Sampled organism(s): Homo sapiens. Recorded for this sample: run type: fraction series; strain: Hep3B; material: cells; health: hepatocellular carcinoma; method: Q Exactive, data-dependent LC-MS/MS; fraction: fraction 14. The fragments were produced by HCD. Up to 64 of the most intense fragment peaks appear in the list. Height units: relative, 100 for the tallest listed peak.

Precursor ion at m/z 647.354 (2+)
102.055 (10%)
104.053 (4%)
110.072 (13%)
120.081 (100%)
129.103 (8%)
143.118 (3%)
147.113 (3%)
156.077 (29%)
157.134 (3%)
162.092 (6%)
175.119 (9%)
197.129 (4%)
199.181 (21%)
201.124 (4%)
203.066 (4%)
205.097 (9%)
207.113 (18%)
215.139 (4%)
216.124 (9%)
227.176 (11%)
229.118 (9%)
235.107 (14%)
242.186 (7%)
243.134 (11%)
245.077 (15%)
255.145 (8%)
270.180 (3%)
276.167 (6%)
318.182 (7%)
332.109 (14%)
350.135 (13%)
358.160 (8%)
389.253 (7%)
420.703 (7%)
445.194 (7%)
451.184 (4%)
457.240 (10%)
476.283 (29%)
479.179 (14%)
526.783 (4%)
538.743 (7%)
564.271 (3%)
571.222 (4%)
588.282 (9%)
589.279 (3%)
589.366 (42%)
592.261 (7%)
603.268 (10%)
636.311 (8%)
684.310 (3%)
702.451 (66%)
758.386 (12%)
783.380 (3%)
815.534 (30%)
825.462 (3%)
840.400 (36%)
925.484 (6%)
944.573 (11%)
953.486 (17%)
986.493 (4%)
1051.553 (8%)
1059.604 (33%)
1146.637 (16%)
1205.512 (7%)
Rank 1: FSDEILLSLTR
Estimated probability: 0.99
Cleavages seen: 10 of 10
From protein: Protein O-glucosyltransferase 3 (POGLUT3, Q7Z4H8)
Protein positions: 217-227
Taxon: Homo sapiens
Residues whose order the peaks leave open: none
Ion assignments: 175.12 is y1 | 276.17 is y2 | 389.25 is y3 | 476.28 is y4 | 589.37 is y5 | 702.45 is y6 | 815.53 is y7 | 944.57 is y8 | 1059.60 is y9 | 1146.64 is y10 | 235.11 is b2 | 350.14 is b3 | 479.18 is b4 | 592.26 is b5 | 207.11 is a2 | 451.18 is a4 | 197.13 is int LT-H2O | 199.18 is int IL-CO | 201.12 is int LS | 203.07 is int SD | 215.14 is int LT | 227.18 is int IL | 243.13 is int EI | 245.08 is int DE | 332.11 is int SDE | 358.16 is int DEI | 445.19 is int SDEI | 102.06 is E immonium | 120.08 is F immonium